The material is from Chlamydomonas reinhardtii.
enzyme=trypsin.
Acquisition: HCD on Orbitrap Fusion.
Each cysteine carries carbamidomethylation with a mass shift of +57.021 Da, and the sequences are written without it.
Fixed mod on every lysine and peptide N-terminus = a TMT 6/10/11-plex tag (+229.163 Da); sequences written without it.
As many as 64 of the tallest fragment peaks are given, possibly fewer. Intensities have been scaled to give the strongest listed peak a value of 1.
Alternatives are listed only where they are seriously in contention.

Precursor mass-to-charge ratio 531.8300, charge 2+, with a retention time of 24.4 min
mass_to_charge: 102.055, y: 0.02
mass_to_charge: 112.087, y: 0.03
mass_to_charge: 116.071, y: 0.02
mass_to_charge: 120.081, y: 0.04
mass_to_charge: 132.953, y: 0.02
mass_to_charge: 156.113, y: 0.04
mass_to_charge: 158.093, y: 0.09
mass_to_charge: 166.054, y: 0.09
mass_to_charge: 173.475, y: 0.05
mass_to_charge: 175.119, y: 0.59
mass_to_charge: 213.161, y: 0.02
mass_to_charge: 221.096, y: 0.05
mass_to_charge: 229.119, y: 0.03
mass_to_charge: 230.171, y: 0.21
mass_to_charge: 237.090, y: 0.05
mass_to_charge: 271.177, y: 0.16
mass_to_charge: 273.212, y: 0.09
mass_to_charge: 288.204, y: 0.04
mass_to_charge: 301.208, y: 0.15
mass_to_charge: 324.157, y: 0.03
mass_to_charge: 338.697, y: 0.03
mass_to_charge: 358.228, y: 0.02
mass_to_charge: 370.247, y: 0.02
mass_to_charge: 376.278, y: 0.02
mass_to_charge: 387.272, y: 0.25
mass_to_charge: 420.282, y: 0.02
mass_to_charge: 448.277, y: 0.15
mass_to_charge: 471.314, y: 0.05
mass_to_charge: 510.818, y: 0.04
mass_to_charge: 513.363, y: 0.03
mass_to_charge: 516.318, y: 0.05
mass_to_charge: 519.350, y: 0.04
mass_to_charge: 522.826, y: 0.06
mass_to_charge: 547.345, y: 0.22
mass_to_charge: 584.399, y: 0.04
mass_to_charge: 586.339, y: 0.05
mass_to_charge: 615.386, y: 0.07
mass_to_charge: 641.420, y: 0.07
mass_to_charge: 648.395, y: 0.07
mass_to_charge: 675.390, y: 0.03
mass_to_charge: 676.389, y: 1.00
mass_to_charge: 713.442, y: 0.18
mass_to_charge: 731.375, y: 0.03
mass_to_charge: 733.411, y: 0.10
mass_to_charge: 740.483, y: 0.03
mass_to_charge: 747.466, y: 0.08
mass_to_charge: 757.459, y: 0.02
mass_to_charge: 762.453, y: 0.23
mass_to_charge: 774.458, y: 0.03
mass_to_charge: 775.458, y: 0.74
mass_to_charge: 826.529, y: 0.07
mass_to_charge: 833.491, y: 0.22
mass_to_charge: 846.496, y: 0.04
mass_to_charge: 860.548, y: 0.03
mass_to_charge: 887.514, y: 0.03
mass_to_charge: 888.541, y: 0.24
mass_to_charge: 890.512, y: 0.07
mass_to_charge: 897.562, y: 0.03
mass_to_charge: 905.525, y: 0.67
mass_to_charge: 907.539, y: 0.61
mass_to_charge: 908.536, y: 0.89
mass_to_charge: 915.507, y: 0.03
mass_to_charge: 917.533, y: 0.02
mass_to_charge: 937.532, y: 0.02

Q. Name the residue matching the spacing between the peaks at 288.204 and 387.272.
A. A difference of 99.068 is observed; it matches valine (V), residue mass 99.068.

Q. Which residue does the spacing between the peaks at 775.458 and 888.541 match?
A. Gap: 113.083 | Match: leucine or isoleucine (L/I) | Residue mass: 113.084

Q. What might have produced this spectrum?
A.
1. AFVEVLR [99%]

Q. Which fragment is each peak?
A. 102.055: imm E | 112.087: imm R-NH3 | 120.081: imm F | 158.093: y1-NH3 | 175.119: y1 | 213.161: int VL | 229.119: int VE | 230.171: tag ion | 271.177: y2-NH3 | 273.212: a1 | 288.204: y2 | 301.208: b1 | 370.247: y3-NH3 | 387.272: y3 | 420.282: a2 | 448.277: b2 | 516.318: y4 | 519.350: a3 | 522.826: prec-H2O++ | 547.345: b3 | 615.386: y5 | 648.395: a4 | 676.389: b4 | 747.466: a5 | 762.453: y6 | 775.458: b5 | 860.548: a6 | 888.541: b6

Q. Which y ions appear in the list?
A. y1, y2, y3, y4, y5 and y6.